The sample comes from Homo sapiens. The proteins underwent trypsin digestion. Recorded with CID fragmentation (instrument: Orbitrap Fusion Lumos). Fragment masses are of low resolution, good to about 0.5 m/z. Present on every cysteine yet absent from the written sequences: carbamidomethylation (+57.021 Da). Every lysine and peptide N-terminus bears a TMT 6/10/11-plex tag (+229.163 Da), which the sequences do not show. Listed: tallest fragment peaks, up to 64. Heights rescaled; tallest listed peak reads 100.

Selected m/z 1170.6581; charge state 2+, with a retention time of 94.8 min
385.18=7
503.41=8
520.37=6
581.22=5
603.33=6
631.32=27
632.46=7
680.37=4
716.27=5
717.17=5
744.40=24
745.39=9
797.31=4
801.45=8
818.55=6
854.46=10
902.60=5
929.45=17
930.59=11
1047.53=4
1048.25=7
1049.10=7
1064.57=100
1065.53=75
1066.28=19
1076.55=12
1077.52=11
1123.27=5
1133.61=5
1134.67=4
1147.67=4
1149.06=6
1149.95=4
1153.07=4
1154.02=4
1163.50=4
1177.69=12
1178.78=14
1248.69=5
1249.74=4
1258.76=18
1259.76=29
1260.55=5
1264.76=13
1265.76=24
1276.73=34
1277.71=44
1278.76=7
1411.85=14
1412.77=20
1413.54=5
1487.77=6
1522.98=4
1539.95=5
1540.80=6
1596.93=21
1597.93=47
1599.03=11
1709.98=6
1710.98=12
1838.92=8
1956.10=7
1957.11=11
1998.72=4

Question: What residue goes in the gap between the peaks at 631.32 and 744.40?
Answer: Gap of 113.08 observed, consistent with residue mass 113.08 for leucine or isoleucine (L/I).

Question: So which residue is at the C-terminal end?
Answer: R, that is, arginine.

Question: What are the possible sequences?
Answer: LCQIGQFTVPLGGQQVPLR, firm

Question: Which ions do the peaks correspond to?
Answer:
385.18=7 [y3]
503.41=8 [b2]
520.37=6 [unknown]
581.22=5 [unknown]
603.33=6 [a3]
631.32=27 [b3]
632.46=7 [b3 13C]
680.37=4 [unknown]
716.27=5 [a4]
717.17=5 [unknown]
744.40=24 [b4]
745.39=9 [b4 13C]
797.31=4 [y7]
801.45=8 [b5]
818.55=6 [unknown]
854.46=10 [y8]
902.60=5 [unknown]
929.45=17 [b6]
930.59=11 [b6 13C]
1047.53=4 [y10-17]
1048.25=7 [unknown]
1049.10=7 [unknown]
1064.57=100 [y10]
1065.53=75 [y10 13C]
1066.28=19 [unknown]
1076.55=12 [b7]
1077.52=11 [unknown]
1123.27=5 [unknown]
1133.61=5 [unknown]
1134.67=4 [unknown]
1147.67=4 [unknown]
1149.06=6 [unknown]
1149.95=4 [unknown]
1153.07=4 [unknown]
1154.02=4 [unknown]
1163.50=4 [unknown]
1177.69=12 [b8]
1178.78=14 [unknown]
1248.69=5 [a9]
1249.74=4 [unknown]
1258.76=18 [b9-18]
1259.76=29 [b9-17]
1260.55=5 [unknown]
1264.76=13 [y12]
1265.76=24 [unknown]
1276.73=34 [b9]
1277.71=44 [unknown]
1278.76=7 [unknown]
1411.85=14 [y13]
1412.77=20 [unknown]
1413.54=5 [unknown]
1487.77=6 [unknown]
1522.98=4 [unknown]
1539.95=5 [y14]
1540.80=6 [unknown]
1596.93=21 [y15]
1597.93=47 [unknown]
1599.03=11 [unknown]
1709.98=6 [y16]
1710.98=12 [b14-18]
1838.92=8 [b15-18]
1956.10=7 [b16]
1957.11=11 [unknown]
1998.72=4 [unknown]

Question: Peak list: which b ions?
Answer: b2, b3, b4, b5, b6, b7, b8, b9 and b16.

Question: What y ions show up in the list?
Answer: y3, y7, y8, y10, y12, y13, y14, y15 and y16.

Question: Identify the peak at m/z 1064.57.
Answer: The signal at m/z 1064.57 is annotated y10: the last 10 residues (PLGGQQVPLR), charge 1+.